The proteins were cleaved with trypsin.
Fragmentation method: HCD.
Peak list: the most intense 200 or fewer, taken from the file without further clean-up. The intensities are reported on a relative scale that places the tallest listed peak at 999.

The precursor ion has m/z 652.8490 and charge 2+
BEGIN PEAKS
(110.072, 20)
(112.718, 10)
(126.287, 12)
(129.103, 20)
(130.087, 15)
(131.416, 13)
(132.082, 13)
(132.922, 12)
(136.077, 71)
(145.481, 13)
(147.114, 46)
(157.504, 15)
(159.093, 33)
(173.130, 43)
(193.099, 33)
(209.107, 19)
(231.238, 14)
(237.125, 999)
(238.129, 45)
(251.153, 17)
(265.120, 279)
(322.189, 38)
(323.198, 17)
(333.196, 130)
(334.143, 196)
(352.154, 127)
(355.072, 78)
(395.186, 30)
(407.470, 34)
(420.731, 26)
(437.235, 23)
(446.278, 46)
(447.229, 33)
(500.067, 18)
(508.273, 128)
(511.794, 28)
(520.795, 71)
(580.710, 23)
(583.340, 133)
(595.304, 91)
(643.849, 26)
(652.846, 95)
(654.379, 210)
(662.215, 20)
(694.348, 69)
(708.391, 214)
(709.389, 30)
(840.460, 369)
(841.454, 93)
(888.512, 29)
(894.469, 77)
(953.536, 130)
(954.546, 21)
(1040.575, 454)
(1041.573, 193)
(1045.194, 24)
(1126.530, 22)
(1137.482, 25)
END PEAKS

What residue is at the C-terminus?
That is lysine (K).

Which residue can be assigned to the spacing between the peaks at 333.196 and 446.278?
The peaks are 113.082 apart, matching leucine or isoleucine (L/I) with residue mass 113.084.

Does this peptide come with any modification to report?
Modifications to report: none.

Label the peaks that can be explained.
147.11 y(1) | 333.20 y(2) | 446.28 y(3) | 583.34 y(4) | 840.46 y(6) | 420.73 y(6) 2+ | 953.54 y(7) | 1040.58 y(8) | 520.80 y(8) 2+ | 265.12 b(2) | 352.15 b(3) | 129.10 y(1)-H2O | 130.09 y(1)-NH3 | 334.14 b(3)-H2O | 447.23 b(4)-H2O | 237.13 a(2) | 643.85 p-H2O 2+ | 652.85 p 2+ | 209.11 int(AH) | 251.15 int(HL) | 322.19 int(AHL) | 395.19 int(WAH) | 437.24 int(HLW) | 508.27 int(LWAH) | 110.07 imm. H | 136.08 imm. Y | 159.09 imm. W | 238.13 a(2) isotope | 954.55 y(7) isotope | 1041.57 y(8) isotope

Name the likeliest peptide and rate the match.
TYSLWAHLWK
Certainty: 0.99

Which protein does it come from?
Phosphatidylinositol-3-phosphate phosphatase MTMR7 (MTMR7, Q9Y216), residues 456 to 465.